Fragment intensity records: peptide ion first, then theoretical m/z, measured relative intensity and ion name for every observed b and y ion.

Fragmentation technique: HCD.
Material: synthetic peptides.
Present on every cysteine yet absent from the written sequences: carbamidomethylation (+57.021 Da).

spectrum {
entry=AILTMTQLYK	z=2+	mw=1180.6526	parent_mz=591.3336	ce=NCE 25
m/z  Relative  label
147.113  0.07  y1
185.128  0.86  b2
298.213  0.19  b3
310.176  0.09  y2
392.207  0.01  y6^2+
399.260  0.10  b4
423.260  0.05  y3
442.731  0.02  y7^2+
499.273  0.24  y8^2+
530.301  0.01  b5
551.319  0.06  y4
555.815  0.01  y9^2+
631.348  0.01  b6
652.366  0.25  y5
759.407  0.01  b7
783.407  0.45  y6
872.491  0.02  b8
884.455  0.92  y7
997.539  1.00  y8
1035.554  0.01  b9
1110.623  0.01  y9
}

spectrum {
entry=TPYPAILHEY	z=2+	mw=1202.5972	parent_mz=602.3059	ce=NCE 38
m/z  Relative  label
182.081  0.11  y1
199.108  0.62  b2
311.124  0.05  y2
362.171  0.23  b3
421.724  0.34  y7^2+
447.248  0.02  b8^2+
448.183  1.00  y3
459.224  0.03  b4
503.256  0.03  y8^2+
511.769  0.01  b9^2+
530.261  0.04  b5
561.267  0.31  y4
643.345  0.10  b6
674.351  0.18  y5
745.388  0.23  y6
756.429  0.07  b7
842.441  0.72  y7
893.488  0.02  b8
1005.504  0.13  y8
1102.557  0.02  y9
}

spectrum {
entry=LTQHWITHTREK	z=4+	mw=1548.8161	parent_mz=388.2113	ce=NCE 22
m/z  Relative  label
147.113  0.01  y1
215.139  0.04  b2
335.685  0.03  y5^2+
357.530  0.01  y8^3+
386.209  0.04  y6^2+
403.216  0.04  y9^3+
442.751  0.05  y7^2+
445.902  0.06  y10^3+
468.577  0.01  b11^3+
479.585  1.00  y11^3+
480.257  0.18  b4
533.304  0.03  y4
535.791  0.09  y8^2+
604.320  0.21  y9^2+
670.363  0.01  y5
}

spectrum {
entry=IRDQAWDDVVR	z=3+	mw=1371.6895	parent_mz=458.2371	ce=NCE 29
m/z  Relative  label
175.119  0.11  y1
187.132  0.01  y3^2+
244.645  0.01  y4^2+
257.143  0.02  b4^2+
270.192  0.03  b2
274.187  0.13  y2
292.661  0.02  b5^2+
302.158  0.01  y5^2+
373.256  0.25  y3
385.219  0.07  b3
385.701  0.06  b6^2+
395.198  0.02  y6^2+
443.214  0.03  b7^2+
488.283  0.43  y4
500.728  0.01  b8^2+
513.278  0.28  b4
584.315  0.83  b5
603.310  1.00  y5
630.310  0.03  y10^2+
770.394  0.05  b6
789.389  0.22  y6
860.426  0.01  y7
885.421  0.02  b7
1000.448  0.03  b8
}

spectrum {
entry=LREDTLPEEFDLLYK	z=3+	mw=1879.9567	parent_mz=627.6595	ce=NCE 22
m/z  Relative  label
147.113  0.02  y1
270.192  0.01  b2
308.158  0.01  b5^2+
310.176  0.03  y2
364.701  0.03  b6^2+
399.235  0.01  b3
399.723  0.01  y6^2+
413.227  0.03  b7^2+
423.260  0.01  y3
464.245  0.01  y7^2+
477.748  0.02  b8^2+
514.262  0.01  b4
528.766  0.01  y8^2+
536.344  0.02  y4
542.269  0.03  b9^2+
577.292  1.00  y9^2+
615.310  0.15  b5
615.804  0.01  b10^2+
633.834  0.01  y10^2+
651.371  0.03  y5
673.317  0.01  b11^2+
684.358  0.02  y11^2+
728.394  0.58  b6
729.859  0.01  b12^2+
786.401  0.01  b13^2+
798.440  0.07  y6
867.933  0.01  b14^2+
927.482  0.07  y7
954.489  0.02  b8
1056.525  0.04  y8
1083.532  0.01  b9
1153.578  0.13  y9
}

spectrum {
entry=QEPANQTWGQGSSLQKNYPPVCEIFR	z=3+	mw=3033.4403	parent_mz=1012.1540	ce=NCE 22
m/z  Relative  label
175.119  0.06  y1
258.108  0.59  b2
509.263  0.41  y8^2+
540.241  0.07  b5
668.300  0.04  b6
711.864  0.06  y11^2+
724.345  0.08  y5
769.348  0.05  b7
875.951  0.06  y14^2+
920.466  0.27  y7
947.978  0.16  y16^2+
1009.472  0.18  b18^2+
1017.519  1.00  y8
1040.518  0.35  y18^2+
1133.557  0.20  y19^2+
1180.582  0.09  y9
1184.081  0.20  y20^2+
1248.110  0.10  y21^2+
1294.625  0.11  y10
1305.132  0.07  y22^2+
1389.177  0.25  y24^2+
}

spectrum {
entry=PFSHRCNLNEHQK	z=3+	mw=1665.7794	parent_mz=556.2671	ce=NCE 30
m/z  Relative  label
147.113  0.02  y1
245.128  0.05  b2
275.171  0.09  y2
450.201  0.05  b7^2+
628.285  0.14  b10^2+
668.320  0.14  y10^2+
696.815  0.15  b11^2+
711.836  1.00  y11^2+
785.371  0.82  y12^2+
1255.564  0.03  b10
}

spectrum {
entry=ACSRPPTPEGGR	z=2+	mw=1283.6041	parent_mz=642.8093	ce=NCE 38
m/z  Relative  label
175.119  0.22  y1
232.075  0.22  b2
289.162  0.43  y3
405.709  0.30  y8^2+
475.208  0.43  b4
515.257  0.18  y5
713.358  0.21  y7
770.361  0.20  b7
810.410  1.00  y8
996.457  0.21  b9
1110.500  0.08  b11
}

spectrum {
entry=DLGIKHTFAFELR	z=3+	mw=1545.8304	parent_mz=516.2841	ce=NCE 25
m/z  Relative  label
175.119  0.02  y1
229.118  0.19  b2
282.661  0.03  y4^2+
286.140  0.07  b3
288.203  0.19  y2
332.692  0.03  b6^2+
383.216  0.16  b7^2+
391.713  0.03  y6^2+
399.224  0.04  b4
417.246  0.09  y3
442.237  0.04  y7^2+
456.751  0.15  b8^2+
492.269  0.13  b9^2+
510.767  0.07  y8^2+
564.314  0.25  y4
565.803  0.08  b10^2+
574.814  0.13  y9^2+
630.325  0.09  b11^2+
631.356  0.07  y10^2+
635.351  0.46  y5
659.867  1.00  y11^2+
664.378  0.05  b6
686.867  0.02  b12^2+
765.425  0.05  b7
782.420  0.12  y6
883.467  0.06  y7
1020.526  0.03  y8
}

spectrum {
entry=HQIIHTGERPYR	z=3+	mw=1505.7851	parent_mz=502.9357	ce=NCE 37
m/z  Relative  label
175.119  0.79  y1
266.125  0.20  b2
435.235  0.33  y3
508.257  0.35  y8^2+
564.799  0.22  y9^2+
621.341  0.89  y10^2+
685.370  1.00  y11^2+
}

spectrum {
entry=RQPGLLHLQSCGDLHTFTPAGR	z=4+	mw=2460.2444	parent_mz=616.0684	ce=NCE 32
m/z  Relative  label
175.119  0.24  y1
268.161  0.06  b7^3+
285.167  0.08  b2
400.230  0.30  y4
401.738  0.50  b7^2+
443.730  0.14  y8^2+
458.280  0.15  b8^2+
500.272  0.19  y9^2+
501.278  0.30  y5
522.309  0.10  b9^2+
552.325  0.13  b5
565.825  0.05  b10^2+
571.627  0.12  b15^3+
605.309  0.24  b16^3+
648.346  0.74  y6
665.409  0.45  b6
666.312  0.06  y12^2+
674.351  0.12  b12^2+
709.828  0.11  y13^2+
731.865  1.00  b13^2+
749.394  0.65  y7
773.857  0.10  y14^2+
788.407  0.29  b14^2+
802.468  0.16  b7
830.399  0.15  y15^2+
886.453  0.08  y8
898.928  0.05  y16^2+
}

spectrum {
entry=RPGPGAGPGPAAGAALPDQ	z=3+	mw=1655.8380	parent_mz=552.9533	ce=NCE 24
m/z  Relative  label
147.076  0.55  y1
254.161  0.03  b2
262.103  0.10  y2
297.161  0.01  b7^2+
359.156  0.84  y3
374.198  0.03  b9^2+
422.725  0.06  b10^2+
458.243  0.16  b11^2+
472.240  0.04  y4
493.762  0.16  b12^2+
522.273  0.21  b13^2+
536.294  0.02  b6
557.791  0.49  b14^2+
593.310  1.00  b15^2+
593.315  1.00  b7
649.852  0.50  b16^2+
671.336  0.04  y7
698.378  0.05  b17^2+
747.390  0.11  b9
755.892  0.11  b18^2+
915.480  0.04  b11
986.517  0.01  b12
1185.612  0.05  b15
}